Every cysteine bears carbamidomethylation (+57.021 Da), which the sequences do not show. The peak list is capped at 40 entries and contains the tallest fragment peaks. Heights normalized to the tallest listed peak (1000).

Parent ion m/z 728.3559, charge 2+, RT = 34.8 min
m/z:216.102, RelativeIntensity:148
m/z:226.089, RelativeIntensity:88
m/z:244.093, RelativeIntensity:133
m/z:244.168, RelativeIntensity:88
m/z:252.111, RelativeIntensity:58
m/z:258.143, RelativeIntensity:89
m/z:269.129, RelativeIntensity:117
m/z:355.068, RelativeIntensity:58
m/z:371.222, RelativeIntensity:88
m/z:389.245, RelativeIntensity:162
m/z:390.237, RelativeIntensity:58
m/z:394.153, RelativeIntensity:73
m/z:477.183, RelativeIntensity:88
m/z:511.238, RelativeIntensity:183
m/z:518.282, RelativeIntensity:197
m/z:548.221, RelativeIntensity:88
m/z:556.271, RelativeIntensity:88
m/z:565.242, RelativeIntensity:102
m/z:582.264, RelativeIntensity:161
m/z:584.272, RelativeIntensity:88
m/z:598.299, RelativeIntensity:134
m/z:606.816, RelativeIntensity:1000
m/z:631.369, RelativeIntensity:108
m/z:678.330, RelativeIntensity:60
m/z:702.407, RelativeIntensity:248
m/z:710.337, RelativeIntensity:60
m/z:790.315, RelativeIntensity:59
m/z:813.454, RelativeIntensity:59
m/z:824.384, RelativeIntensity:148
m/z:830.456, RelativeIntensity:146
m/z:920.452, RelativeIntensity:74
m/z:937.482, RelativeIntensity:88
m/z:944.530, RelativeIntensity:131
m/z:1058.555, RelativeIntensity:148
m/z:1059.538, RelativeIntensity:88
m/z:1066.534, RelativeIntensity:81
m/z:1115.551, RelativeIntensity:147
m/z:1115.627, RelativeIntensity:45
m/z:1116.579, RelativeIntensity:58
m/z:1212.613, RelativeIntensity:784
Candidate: NEPGNNQALELEK
Reliability: 99%
Calculated monoisotopic mass: 1454.7001 Da
Precursor mass error: -2.0 ppm
Intensity explained: 63%
Backbone bonds with an ion: 8 of 12
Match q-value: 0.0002
Source protein: Mitochondrial fission 1 protein (fis1, A0A8C7P9T3)
Residues: 120-132
Protein's organism: Oncorhynchus mykiss
Precursor neutral mass: 1454.697 Da
Peak annotations:
m/z:216.102, RelativeIntensity:148, ann:a2
m/z:226.089, RelativeIntensity:88, ann:?
m/z:244.093, RelativeIntensity:133, ann:b2
m/z:244.168, RelativeIntensity:88, ann:?
m/z:252.111, RelativeIntensity:58, ann:?
m/z:258.143, RelativeIntensity:89, ann:y2-H2O
m/z:269.129, RelativeIntensity:117, ann:?
m/z:355.068, RelativeIntensity:58, ann:?
m/z:371.222, RelativeIntensity:88, ann:y3-H2O
m/z:389.245, RelativeIntensity:162, ann:y3
m/z:390.237, RelativeIntensity:58, ann:?
m/z:394.153, RelativeIntensity:73, ann:?
m/z:477.183, RelativeIntensity:88, ann:?
m/z:511.238, RelativeIntensity:183, ann:?
m/z:518.282, RelativeIntensity:197, ann:y4
m/z:548.221, RelativeIntensity:88, ann:?
m/z:556.271, RelativeIntensity:88, ann:?
m/z:565.242, RelativeIntensity:102, ann:?
m/z:582.264, RelativeIntensity:161, ann:int(PGNNQA)
m/z:584.272, RelativeIntensity:88, ann:?
m/z:598.299, RelativeIntensity:134, ann:y11-NH3 2+
m/z:606.816, RelativeIntensity:1000, ann:y11 2+
m/z:631.369, RelativeIntensity:108, ann:y5
m/z:678.330, RelativeIntensity:60, ann:?
m/z:702.407, RelativeIntensity:248, ann:y6
m/z:710.337, RelativeIntensity:60, ann:?
m/z:790.315, RelativeIntensity:59, ann:?
m/z:813.454, RelativeIntensity:59, ann:?
m/z:824.384, RelativeIntensity:148, ann:?
m/z:830.456, RelativeIntensity:146, ann:y7
m/z:920.452, RelativeIntensity:74, ann:?
m/z:937.482, RelativeIntensity:88, ann:?
m/z:944.530, RelativeIntensity:131, ann:?
m/z:1058.555, RelativeIntensity:148, ann:y9
m/z:1059.538, RelativeIntensity:88, ann:?
m/z:1066.534, RelativeIntensity:81, ann:?
m/z:1115.551, RelativeIntensity:147, ann:y10
m/z:1115.627, RelativeIntensity:45, ann:?
m/z:1116.579, RelativeIntensity:58, ann:?
m/z:1212.613, RelativeIntensity:784, ann:y11

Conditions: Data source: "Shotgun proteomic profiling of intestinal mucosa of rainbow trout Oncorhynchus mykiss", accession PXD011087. The material is from Oncorhynchus mykiss. Digestion: trypsin. Run on TripleTOF 5600.